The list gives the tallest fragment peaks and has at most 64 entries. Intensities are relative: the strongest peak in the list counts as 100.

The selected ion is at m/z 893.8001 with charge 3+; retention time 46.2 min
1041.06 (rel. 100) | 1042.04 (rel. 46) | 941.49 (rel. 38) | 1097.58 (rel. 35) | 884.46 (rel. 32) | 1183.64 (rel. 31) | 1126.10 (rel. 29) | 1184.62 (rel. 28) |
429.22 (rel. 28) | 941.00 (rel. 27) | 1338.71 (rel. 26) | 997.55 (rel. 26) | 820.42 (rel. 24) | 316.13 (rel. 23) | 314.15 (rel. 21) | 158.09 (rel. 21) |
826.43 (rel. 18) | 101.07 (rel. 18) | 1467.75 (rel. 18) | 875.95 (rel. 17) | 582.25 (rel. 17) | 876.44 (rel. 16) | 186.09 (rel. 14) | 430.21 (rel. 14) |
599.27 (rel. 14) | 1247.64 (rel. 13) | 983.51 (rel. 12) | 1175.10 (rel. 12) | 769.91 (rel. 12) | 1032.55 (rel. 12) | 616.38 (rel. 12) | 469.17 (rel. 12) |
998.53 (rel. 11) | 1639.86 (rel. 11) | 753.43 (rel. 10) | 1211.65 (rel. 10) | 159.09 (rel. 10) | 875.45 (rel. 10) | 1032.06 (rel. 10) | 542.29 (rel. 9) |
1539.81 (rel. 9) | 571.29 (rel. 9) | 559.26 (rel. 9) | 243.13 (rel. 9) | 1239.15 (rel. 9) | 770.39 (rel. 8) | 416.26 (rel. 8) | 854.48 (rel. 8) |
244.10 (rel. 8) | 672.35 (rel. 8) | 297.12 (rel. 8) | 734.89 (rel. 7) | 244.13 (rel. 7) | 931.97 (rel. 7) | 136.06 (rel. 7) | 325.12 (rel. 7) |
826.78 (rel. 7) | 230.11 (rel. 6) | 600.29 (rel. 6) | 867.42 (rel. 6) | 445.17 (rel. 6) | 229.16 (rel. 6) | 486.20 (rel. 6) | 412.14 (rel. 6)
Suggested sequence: NAQDGISLIQTAEGALNETHSILQR (99%)
Chemical formula: C112H187N35O41 | Monoisotopic mass: 2678.3624 Da | Share of listed intensity explained: 63% | Protein: Flagellin (GFC01_04115, A0A6N7INB4) | Residues: 65-89 | Residues the ladder does not order: N1-A2, G14-L16, S21-I22, L23-R25
Annotated peaks: y3 = 416.26; y5 = 616.38; y6 = 753.43; y7 = 854.48; y8 = 983.51; y9 = 1097.58; y12 = 1338.71; y13 = 1467.75; y14^2 = 769.91; y15 = 1639.86; y15^2 = 820.42; y16^2 = 884.46; y17^2 = 941.00; y18^2 = 997.55; y19^2 = 1041.06; y21^2 = 1126.10; y22^2 = 1183.64; y23^2 = 1247.64; b2 = 186.09; b3 = 314.15; b5 = 486.20; b6 = 599.27; y16-H2O^2 = 875.45; y16-NH3^2 = 875.95; y19-H2O^2 = 1032.06; y19-NH3^2 = 1032.55; y22-NH3^2 = 1175.10; y23-NH3^2 = 1239.15; b3-NH3 = 297.12; b4-NH3 = 412.14; b5-NH3 = 469.17; b6-NH3 = 582.25; a2 = 158.09; int QT = 230.11; imm(Q) = 101.07

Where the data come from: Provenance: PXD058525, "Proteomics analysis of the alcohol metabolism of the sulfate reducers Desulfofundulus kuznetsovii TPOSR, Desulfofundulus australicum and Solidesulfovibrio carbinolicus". The sample: organism: Desulfofundulus kuznetsovii; strain: TPOSR; material: cells; genotype: wild type; treatment: electron donor: butanol; dose: 5 mM; medium: sulfate basal medium with cobalt and vitamin B12; time: mid-exponential phase; setting: 55 °C. The proteins were cleaved with trypsin. Spectra were acquired by HCD fragmentation; the instrument was Orbitrap Exploris 480.